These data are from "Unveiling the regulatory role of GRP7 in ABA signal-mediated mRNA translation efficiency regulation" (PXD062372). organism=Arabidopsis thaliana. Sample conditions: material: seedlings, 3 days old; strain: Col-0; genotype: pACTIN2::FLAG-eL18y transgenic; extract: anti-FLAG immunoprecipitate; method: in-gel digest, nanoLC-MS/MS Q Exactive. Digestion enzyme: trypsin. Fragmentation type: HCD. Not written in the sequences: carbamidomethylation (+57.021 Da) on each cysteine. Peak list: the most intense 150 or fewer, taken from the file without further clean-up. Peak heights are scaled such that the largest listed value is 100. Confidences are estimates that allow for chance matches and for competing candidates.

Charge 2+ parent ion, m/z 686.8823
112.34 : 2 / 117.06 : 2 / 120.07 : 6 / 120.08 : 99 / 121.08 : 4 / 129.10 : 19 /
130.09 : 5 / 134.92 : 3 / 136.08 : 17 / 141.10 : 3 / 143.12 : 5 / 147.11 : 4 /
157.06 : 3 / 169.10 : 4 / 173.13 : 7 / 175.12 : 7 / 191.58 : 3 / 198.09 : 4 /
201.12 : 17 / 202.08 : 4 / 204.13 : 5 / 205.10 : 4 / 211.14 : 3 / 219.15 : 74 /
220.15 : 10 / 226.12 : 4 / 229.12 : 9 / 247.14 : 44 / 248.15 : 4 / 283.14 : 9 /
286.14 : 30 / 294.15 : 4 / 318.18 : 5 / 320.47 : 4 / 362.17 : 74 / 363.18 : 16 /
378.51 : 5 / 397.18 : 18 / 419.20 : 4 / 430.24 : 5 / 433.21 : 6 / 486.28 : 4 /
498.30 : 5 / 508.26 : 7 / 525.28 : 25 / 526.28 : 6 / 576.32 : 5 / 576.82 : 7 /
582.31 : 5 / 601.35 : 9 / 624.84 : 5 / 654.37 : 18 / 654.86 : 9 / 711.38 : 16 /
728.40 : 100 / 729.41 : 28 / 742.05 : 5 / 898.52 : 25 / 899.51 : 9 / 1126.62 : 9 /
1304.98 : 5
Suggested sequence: FVDIGIPANNKGK
Probability: 0.99
Next best: none
Calculated monoisotopic mass: 1371.7510 Da
Precursor mass error: -0.7 ppm
Intensity explained: 79%
Backbone bonds with an ion: 6 of 12
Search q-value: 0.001
Observed mass: 1371.750 Da
Ion assignments: 120.08 immonium F; 121.08 immonium F isotope; 129.10 y1-H2O; 130.09 y1-NH3; 141.10 int. PA-CO; 147.11 y1; 169.10 int. PA; 201.12 int. DI-CO; 204.13 y2; 211.14 int. IP; 219.15 a2; 220.15 a2 isotope; 229.12 int. DI; 247.14 b2; 248.15 b2 isotope; 283.14 int. PAN; 286.14 int. DIG; 362.17 b3; 363.18 b3 isotope; 397.18 int. PANN; 525.28 int. PANNK; 526.28 int. PANNK isotope; 576.32 b11-H2O++; 576.82 b11-H2O++ isotope; 711.38 y7-NH3; 728.40 y7; 729.41 y7 isotope; 898.52 y9; 1126.62 y11